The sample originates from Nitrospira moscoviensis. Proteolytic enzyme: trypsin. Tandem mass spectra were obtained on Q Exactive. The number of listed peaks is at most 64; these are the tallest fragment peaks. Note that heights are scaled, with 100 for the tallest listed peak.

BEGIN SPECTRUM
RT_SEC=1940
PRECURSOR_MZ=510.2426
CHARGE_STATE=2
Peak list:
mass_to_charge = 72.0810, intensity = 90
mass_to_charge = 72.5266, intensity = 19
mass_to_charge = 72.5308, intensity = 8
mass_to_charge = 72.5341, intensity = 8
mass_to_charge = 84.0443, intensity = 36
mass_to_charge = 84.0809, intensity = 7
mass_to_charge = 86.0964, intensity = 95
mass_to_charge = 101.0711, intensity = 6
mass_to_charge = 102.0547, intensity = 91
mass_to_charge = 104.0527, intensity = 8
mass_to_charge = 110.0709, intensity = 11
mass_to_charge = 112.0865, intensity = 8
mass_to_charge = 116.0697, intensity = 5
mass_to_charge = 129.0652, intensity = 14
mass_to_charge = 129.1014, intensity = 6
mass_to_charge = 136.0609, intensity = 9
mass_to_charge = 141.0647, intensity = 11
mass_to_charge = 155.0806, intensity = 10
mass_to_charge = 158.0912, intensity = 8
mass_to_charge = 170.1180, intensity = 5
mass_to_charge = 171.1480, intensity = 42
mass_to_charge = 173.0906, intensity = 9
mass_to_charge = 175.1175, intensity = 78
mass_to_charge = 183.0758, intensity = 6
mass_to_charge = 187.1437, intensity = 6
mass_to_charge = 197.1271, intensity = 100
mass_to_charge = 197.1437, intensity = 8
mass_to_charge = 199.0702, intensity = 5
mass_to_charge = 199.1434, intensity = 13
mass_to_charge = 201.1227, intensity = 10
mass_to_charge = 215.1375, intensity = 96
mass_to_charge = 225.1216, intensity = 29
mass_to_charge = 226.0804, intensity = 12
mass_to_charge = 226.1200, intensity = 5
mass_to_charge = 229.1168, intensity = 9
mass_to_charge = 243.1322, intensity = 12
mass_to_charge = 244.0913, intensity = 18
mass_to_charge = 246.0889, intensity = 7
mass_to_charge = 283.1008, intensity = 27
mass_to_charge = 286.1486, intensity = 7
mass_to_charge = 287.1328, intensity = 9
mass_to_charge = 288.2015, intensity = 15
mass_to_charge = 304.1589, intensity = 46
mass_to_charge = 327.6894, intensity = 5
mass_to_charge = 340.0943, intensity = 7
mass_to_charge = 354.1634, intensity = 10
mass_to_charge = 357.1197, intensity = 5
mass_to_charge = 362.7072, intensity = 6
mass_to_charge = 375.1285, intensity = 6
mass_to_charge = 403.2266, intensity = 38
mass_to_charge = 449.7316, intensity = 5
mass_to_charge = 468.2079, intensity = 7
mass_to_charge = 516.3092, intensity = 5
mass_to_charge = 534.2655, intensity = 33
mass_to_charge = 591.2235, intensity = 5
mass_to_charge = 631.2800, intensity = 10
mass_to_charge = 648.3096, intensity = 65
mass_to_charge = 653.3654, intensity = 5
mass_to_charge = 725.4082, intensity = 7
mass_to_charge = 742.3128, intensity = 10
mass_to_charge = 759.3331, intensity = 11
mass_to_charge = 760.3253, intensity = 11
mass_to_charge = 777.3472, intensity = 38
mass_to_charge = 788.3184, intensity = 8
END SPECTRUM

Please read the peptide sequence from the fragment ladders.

Converting the precursor at m/z 510.2426 (2+) to neutral mass gives 1018.471 Da.

The y-ion series, read from the C-terminus, with a start of 19.018 (water plus a proton):
y1 175.1175: +156.0997 = R
y2 304.1589: +129.0414 = E
y3 403.2266: +99.0677 = V
y4 534.2655: +131.0389 = M
y5 648.3096: +114.0441 = N
y6 777.3472: +129.0376 = E
The whole peptide (MH+) lies 242.13 above the last y ion, matching a gap that fits E + L/I, or K + N (order open)

Reading, N- to C-terminus: <242.13>ENMVER (unresolved stretches are given as masses).

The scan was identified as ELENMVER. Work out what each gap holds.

242.13: EL, 242.127 by calculation
Total: 1018.475 Da calculated, 1018.471 Da from the precursor.

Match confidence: 0.98
Matched peaks: y1+ = 175.12 | y2+ = 304.16 | y3+ = 403.23 | y4+ = 534.27 | y5+ = 648.31 | y6+ = 777.35 | b2+ = 243.13 | y1-NH3+ = 158.09 | y2-H2O+ = 286.15 | y2-NH3+ = 287.13 | y5-NH3+ = 631.28 | y6-H2O+ = 759.33 | y6-NH3+ = 760.33 | b2-H2O+ = 225.12 | b3-H2O+ = 354.16 | b4-H2O+ = 468.21 | a1+ = 102.05 | a2+ = 215.14 | internal VE-CO = 201.12 | internal EN-H2O = 226.08 | internal VE = 229.12 | internal EN = 244.09 | internal NM = 246.09 | internal ENM-H2O = 357.12 | internal ENM = 375.13 | imm V = 72.08 | imm E-H2O = 84.04 | imm L/I = 86.10 | imm M = 104.05 | imm R-NH3 = 112.09